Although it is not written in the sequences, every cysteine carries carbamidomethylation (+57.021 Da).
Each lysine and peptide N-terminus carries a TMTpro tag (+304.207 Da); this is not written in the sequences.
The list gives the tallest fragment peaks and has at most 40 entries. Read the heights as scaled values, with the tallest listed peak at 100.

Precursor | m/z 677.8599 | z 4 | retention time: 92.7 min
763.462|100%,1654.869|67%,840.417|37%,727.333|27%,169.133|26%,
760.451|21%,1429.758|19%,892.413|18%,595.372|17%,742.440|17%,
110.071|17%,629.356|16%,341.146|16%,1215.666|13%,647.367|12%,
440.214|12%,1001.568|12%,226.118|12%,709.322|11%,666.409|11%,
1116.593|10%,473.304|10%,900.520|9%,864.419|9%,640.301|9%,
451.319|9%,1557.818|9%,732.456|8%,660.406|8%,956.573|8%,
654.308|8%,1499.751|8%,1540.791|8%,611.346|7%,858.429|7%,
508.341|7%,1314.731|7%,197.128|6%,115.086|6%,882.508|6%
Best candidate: S[Phospho]VSSIPVPQDVVDTHPASGK - highly likely, 95%
Modifications: phosphorylation on S1
Molecular formula: C103[13C]14H193N26[15N]4O40P
Calculated monoisotopic mass: 2707.4079 Da
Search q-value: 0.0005
Residues whose order the peaks leave open: S1-I5, P6-V7
Peak identities:
763.462|100% <y5>,1654.869|67% <y13>,840.417|37% <b5-H2O>,727.333|27% <b4-H2O>,169.133|26% <int PV-CO>,
760.451|21% <b5-H3PO4>,1429.758|19% <y11>,892.413|18% <n/a>,595.372|17% <y3>,742.440|17% <n/a>,
110.071|17% <imm. H>,629.356|16% <n/a>,341.146|16% <int PQD>,1215.666|13% <y9>,647.367|12% <b4-H3PO4>,
440.214|12% <int VPQD>,1001.568|12% <y7>,226.118|12% <int PQ>,709.322|11% <n/a>,666.409|11% <y4>,
1116.593|10% <y8>,473.304|10% <b2-H3PO4>,900.520|9% <y6>,864.419|9% <n/a>,640.301|9% <b3-H2O>,
451.319|9% <y1>,1557.818|9% <y12>,732.456|8% <n/a>,660.406|8% <n/a>,956.573|8% <b7-H3PO4>,
654.308|8% <int PQDVVD>,1499.751|8% <n/a>,1540.791|8% <y12-NH3>,611.346|7% <n/a>,858.429|7% <b5>,
508.341|7% <y2>,1314.731|7% <y10>,197.128|6% <int PV>,115.086|6% <n/a>,882.508|6% <y6-H2O>

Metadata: The material is from Rattus norvegicus. Hippocampus homogenized in 8 M urea/HEPES by sonication, reduced with TCEP, alkylated with iodoacetamide, trypsin digested; TMTpro labelled, fractionated, phosphopeptides enriched for phospho runs; analysed on Q Exactive HF. Experimental condition: material: hippocampus; time: aged (70 weeks old at start); extract: phosphopeptide enrichment; tmt mix: ethanol gavage and water gavage rats; fraction: 11. Digestion: trypsin. MS instrument: Q Exactive HF.